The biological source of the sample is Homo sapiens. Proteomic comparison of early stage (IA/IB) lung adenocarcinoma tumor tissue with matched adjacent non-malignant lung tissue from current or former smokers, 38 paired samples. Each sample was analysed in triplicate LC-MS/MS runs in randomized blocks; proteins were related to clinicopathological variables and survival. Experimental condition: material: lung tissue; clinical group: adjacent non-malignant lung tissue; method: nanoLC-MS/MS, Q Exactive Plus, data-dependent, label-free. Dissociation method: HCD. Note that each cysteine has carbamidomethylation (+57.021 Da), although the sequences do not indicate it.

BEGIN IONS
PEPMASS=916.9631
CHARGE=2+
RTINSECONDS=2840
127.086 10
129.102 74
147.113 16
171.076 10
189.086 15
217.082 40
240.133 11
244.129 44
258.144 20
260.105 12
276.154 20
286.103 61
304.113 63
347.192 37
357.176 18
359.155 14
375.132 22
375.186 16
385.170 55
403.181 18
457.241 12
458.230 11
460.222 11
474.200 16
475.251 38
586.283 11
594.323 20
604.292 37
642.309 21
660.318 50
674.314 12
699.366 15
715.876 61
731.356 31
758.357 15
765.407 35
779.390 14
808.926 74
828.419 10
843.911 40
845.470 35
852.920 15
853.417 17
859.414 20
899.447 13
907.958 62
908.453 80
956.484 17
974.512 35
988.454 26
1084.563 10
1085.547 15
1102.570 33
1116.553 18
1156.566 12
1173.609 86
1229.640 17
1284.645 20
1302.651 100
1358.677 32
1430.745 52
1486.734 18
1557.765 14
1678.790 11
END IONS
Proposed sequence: SESVKEAQEKLEQAEK
Estimated confidence: confident, 99%
Chemical formula: C76H129N21O31; Precursor error: -2.6 ppm; Matched intensity: 83%; Protein match: Tropomyosin beta chain (TPM2, P07951); Location: 61-76; Species: Homo sapiens; Stretches of unproven order: S1-E2
Marked peaks:
y1-H2O: 129.102
y1: 147.113
a2: 189.086
b2: 217.082
y2-H2O: 258.144
y2: 276.154
b3-H2O: 286.103
b3: 304.113
y3: 347.192
a4: 375.186
b4-H2O: 385.170
b4: 403.181
y4-H2O: 457.241
y4: 475.251
y5-H2O: 586.283
y5: 604.292
b6-H2O: 642.309
b6: 660.318
y6-H2O: 699.366
y12++: 715.876
b7: 731.356
y13++: 765.407
b14++: 779.390
y14++: 808.926
b15++: 843.911
y7: 845.470
b8: 859.414
precursor-H2O++: 907.958
precursor-NH3++: 908.453
y8: 974.512
b9: 988.454
y9-H2O: 1084.563
y9-NH3: 1085.547
y9: 1102.570
b10: 1116.553
y10: 1173.609
b11: 1229.640
y11-H2O: 1284.645
y11: 1302.651
b12: 1358.677
y12: 1430.745
b13: 1486.734
b14: 1557.765